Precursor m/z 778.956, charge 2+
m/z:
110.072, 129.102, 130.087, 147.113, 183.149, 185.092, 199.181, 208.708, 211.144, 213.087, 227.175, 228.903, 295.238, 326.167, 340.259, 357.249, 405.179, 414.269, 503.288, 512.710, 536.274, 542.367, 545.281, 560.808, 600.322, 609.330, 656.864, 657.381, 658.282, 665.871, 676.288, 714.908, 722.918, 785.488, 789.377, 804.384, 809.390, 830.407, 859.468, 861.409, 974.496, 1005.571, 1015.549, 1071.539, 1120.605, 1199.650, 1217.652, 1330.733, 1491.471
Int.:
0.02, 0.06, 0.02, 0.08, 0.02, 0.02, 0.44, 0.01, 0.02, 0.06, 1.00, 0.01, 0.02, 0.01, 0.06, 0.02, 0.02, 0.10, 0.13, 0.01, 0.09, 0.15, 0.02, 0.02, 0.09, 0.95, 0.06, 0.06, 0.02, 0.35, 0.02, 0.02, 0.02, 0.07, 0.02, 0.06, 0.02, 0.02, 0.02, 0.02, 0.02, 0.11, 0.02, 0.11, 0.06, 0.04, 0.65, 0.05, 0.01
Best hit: LLLPDGYKDKGPIK
Reliability: 99%
Alternatives: none
Calculated mass: 1555.8974 Da
Explained intensity: 88%
Cleavages seen: 9 of 13
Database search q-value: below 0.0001
Order taken from the database: G6-Y7, K8-D9, P12-I13
Matched peaks:
y1-H2O	129.10
y1-NH3	130.09
y1	147.11
internal-LP-CO	183.15
internal-PD-CO	185.09
a2	199.18
internal-LP	211.14
internal-PD	213.09
b2	227.18
b3	340.26
y3	357.25
y4	414.27
y9++	503.29
y5	542.37
y10++	560.81
y11-H2O++	600.32
y11++	609.33
y12-H2O++	656.86
y12++	665.87
y7	785.49
y9	1005.57
b9	1015.55
y10	1120.61
y11-H2O	1199.65
y11	1217.65
y12	1330.73

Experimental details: This sample is of Caulobacter vibrioides origin. Recorded for this sample: strain: NA1000 derivative; material: cells; extract: anti-FLAG co-immunoprecipitation after formaldehyde crosslinking. The protease used was trypsin. Setup: Q Exactive Plus, HCD.